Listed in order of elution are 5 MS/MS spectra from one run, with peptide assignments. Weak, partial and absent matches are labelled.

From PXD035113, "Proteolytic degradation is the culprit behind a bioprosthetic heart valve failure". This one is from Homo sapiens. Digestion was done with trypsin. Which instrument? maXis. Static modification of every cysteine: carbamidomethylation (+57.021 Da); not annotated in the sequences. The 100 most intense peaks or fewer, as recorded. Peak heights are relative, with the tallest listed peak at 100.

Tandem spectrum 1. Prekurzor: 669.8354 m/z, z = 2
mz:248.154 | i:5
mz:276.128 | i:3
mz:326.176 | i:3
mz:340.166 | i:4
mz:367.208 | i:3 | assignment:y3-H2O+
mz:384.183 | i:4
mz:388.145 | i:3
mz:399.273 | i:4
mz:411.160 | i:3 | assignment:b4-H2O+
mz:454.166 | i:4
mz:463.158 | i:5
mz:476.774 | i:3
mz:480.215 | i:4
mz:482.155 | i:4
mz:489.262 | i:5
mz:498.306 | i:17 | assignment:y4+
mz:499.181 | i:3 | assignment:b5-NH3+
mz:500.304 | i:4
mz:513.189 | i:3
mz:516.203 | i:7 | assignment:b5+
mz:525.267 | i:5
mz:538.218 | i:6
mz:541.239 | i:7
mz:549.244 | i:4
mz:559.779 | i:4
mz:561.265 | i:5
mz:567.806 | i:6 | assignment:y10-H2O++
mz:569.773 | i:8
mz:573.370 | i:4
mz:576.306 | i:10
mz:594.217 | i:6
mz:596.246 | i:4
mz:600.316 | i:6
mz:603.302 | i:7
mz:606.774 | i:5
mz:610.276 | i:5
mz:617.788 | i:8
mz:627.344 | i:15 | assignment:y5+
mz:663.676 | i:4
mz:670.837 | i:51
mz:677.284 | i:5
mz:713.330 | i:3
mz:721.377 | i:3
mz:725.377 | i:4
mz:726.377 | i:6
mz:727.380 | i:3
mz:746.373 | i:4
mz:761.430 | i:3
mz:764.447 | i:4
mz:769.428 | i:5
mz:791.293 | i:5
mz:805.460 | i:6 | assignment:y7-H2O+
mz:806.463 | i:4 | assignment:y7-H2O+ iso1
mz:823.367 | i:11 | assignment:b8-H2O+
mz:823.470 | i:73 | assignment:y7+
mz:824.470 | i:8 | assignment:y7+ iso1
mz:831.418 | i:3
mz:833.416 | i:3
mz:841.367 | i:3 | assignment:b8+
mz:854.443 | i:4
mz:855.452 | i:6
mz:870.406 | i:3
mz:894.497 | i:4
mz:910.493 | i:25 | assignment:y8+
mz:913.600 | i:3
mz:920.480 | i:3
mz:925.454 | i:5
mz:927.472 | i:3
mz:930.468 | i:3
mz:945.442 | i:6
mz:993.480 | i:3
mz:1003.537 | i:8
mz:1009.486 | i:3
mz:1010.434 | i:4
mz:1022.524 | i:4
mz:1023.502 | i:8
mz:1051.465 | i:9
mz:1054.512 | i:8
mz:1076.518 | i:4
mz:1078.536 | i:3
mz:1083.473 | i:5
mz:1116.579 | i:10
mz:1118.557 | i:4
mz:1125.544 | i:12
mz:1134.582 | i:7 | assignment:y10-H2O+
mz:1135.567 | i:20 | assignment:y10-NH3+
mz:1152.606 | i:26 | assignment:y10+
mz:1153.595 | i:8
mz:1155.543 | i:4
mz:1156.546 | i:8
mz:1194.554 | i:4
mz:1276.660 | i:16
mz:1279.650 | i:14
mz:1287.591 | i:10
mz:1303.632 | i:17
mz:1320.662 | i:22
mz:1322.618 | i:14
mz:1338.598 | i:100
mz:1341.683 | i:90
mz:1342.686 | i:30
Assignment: GENQSPVELHTK (0.90)
Modified residues: none; Formula: C56H91N17O21; Bond coverage: 5 of 11; Organism: Homo sapiens; Observed mass: 1337.656 Da

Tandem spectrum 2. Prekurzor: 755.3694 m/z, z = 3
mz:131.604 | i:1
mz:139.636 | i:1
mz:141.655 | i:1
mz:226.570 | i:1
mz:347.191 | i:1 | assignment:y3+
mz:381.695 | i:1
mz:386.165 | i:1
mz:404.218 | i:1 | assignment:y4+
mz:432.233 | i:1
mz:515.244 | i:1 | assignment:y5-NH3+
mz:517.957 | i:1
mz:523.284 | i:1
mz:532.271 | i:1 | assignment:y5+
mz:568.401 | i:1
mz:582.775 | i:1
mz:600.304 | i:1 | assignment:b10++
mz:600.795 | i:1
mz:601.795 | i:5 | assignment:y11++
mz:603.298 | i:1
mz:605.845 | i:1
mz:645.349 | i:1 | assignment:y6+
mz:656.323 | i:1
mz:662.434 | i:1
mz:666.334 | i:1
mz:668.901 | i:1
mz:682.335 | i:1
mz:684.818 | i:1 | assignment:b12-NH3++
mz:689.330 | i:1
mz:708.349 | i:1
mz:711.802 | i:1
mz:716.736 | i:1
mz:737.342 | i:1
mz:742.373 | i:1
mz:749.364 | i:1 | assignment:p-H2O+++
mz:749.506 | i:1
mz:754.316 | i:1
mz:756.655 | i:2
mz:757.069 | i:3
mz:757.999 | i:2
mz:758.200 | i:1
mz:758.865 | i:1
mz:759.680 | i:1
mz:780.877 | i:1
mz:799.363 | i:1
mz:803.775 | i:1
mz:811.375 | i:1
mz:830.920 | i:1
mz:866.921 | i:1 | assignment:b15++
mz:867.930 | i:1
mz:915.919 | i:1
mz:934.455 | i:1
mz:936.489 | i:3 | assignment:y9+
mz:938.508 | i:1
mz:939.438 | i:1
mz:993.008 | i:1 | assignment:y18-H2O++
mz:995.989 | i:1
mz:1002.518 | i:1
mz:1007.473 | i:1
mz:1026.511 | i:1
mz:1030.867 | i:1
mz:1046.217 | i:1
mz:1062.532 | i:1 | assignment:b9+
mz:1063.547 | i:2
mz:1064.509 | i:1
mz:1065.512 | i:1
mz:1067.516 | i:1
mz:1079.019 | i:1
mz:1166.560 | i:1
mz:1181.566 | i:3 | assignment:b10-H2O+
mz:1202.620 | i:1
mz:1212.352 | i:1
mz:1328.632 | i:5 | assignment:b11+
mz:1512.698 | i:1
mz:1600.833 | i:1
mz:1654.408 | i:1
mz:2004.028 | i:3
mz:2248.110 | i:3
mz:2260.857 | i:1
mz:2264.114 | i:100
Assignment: CTTNKLSEKHEGSFIQGAEK (0.60)
Observed mass: 2263.086 Da

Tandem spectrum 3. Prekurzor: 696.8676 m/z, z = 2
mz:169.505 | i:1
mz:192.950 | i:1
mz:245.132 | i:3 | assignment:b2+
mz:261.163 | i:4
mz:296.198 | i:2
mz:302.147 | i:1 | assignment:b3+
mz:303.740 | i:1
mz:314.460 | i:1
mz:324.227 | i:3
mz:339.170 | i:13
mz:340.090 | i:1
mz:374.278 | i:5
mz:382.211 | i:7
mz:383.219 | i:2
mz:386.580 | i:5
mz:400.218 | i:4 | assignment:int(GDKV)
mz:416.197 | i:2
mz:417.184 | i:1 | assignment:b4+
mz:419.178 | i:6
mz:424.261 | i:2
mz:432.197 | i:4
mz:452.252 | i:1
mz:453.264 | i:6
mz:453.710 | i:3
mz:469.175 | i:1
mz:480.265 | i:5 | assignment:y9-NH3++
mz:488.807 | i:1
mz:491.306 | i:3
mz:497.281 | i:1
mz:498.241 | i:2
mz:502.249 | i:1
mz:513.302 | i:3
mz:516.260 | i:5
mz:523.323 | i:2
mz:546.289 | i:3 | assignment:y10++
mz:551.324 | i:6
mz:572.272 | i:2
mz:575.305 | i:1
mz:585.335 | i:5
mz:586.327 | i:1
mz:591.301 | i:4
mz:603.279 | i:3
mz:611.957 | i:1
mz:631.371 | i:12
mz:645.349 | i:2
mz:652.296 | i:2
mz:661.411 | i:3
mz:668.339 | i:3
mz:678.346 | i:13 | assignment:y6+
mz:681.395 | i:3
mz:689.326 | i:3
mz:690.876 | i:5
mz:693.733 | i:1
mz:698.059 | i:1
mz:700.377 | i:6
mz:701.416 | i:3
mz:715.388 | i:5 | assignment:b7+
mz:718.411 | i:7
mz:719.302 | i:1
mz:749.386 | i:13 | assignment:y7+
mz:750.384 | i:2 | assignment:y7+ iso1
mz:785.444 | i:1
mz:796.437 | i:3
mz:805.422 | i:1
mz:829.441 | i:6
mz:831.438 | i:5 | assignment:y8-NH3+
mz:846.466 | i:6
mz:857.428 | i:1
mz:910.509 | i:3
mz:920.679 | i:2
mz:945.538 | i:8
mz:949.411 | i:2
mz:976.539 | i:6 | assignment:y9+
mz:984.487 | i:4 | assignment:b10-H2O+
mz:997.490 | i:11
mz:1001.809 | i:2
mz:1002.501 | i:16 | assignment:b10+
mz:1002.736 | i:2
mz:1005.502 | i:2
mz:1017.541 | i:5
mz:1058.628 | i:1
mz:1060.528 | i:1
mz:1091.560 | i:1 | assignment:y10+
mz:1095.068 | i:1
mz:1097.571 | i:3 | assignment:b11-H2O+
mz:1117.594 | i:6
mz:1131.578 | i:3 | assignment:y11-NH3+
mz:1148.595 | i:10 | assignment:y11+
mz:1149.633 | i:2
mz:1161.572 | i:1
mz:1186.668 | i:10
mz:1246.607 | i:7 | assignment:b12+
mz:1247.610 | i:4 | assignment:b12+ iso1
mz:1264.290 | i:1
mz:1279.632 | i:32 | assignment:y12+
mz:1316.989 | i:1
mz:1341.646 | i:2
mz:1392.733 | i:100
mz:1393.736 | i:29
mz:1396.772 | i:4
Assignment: IMGDKVASEALMK (0.99)
Modified residues: none; Formula: C59H105N15O19S2; Bond coverage: 8 of 12; Organism: Homo sapiens; Observed mass: 1391.721 Da

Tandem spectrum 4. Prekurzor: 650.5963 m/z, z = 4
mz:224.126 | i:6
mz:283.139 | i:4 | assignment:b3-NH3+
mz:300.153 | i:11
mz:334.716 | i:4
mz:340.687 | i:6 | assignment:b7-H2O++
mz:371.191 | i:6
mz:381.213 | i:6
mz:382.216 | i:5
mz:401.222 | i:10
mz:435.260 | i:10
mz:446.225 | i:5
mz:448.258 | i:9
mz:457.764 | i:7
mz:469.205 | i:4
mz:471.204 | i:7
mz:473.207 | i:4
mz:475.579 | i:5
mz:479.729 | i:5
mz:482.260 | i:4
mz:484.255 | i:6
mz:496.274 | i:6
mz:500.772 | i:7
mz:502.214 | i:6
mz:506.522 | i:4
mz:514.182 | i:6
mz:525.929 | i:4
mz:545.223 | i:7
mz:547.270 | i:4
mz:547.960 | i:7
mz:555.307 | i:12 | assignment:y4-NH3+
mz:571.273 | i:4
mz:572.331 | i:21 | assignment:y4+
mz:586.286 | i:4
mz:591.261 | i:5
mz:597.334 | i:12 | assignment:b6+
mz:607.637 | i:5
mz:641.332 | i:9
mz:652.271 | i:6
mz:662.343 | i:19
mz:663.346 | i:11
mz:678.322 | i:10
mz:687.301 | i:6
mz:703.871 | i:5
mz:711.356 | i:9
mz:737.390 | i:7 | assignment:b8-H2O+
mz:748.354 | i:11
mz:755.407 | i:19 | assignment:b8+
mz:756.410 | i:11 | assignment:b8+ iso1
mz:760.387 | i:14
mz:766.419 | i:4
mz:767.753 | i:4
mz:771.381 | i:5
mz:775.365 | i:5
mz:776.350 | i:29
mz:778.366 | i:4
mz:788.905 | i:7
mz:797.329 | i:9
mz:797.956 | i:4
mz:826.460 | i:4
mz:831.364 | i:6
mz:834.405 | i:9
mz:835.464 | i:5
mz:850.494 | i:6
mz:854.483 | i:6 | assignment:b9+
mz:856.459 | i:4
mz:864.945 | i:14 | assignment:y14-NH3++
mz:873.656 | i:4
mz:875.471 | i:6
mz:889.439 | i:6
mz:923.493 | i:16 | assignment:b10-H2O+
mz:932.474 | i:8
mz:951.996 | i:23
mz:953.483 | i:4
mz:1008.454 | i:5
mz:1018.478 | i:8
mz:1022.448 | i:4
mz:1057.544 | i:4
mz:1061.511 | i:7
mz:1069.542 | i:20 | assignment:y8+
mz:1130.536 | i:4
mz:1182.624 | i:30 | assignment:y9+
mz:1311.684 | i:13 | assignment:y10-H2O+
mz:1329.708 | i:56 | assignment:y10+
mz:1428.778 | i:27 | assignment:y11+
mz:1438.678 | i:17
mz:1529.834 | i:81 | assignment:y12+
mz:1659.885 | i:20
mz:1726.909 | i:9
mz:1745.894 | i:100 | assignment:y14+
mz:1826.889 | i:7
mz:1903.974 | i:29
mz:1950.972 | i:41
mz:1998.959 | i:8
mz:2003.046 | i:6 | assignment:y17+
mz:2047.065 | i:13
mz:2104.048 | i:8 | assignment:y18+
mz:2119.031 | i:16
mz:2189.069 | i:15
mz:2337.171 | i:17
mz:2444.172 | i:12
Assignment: NGKPVTTGVSETVFLPREDHLFR (0.90)
Modified residues: none; Formula: C116H183N33O35; Bond coverage: 10 of 22; Organism: Homo sapiens; Observed mass: 2598.356 Da

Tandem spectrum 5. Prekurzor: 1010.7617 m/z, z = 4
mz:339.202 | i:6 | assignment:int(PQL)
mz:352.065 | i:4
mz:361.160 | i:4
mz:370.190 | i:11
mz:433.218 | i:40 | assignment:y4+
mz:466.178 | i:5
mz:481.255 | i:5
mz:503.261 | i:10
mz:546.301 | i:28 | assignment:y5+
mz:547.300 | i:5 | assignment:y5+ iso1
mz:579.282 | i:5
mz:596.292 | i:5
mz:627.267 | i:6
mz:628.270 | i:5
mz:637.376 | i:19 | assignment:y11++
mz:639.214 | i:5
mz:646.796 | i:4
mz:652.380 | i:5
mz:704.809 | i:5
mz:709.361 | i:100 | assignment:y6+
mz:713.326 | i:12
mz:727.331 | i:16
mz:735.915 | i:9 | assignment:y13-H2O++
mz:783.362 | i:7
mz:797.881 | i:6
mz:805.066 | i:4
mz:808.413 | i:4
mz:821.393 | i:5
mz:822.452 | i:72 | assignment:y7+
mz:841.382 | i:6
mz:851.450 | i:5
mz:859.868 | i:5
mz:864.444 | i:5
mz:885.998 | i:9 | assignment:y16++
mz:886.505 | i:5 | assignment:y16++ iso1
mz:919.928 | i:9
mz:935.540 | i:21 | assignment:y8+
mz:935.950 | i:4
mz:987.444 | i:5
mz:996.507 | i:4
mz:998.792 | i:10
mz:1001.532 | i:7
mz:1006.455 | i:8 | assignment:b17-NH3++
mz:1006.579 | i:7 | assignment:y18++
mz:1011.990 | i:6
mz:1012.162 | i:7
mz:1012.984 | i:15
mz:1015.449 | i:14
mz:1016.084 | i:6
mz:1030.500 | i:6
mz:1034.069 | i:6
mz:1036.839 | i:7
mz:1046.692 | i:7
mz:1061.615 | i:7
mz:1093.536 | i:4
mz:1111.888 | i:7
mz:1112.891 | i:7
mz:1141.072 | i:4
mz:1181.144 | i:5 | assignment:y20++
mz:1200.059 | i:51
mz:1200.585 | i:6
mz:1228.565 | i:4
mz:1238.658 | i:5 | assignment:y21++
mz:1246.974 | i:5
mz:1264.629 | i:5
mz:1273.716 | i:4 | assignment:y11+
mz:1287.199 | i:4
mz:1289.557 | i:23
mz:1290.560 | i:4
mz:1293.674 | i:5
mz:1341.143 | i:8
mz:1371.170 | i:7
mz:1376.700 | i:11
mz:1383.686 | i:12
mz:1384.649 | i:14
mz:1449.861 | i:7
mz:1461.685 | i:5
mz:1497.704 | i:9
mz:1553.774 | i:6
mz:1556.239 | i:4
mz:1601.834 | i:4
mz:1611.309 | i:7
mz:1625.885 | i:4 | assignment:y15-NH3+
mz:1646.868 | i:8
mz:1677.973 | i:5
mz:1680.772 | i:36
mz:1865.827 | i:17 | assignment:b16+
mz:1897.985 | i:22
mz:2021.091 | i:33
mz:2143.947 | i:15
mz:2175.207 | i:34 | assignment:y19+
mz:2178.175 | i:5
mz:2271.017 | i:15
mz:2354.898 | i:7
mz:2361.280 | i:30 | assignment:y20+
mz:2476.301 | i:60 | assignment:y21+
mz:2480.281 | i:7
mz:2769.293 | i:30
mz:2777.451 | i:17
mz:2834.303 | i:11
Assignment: SSQSLLHSNGYNYLDWYLQKPGQSPQLLIYLGSNR (0.90)
Modified residues: none; Formula: C183H275N49O55; Bond coverage: 11 of 34; Organism: Homo sapiens; Observed mass: 4039.018 Da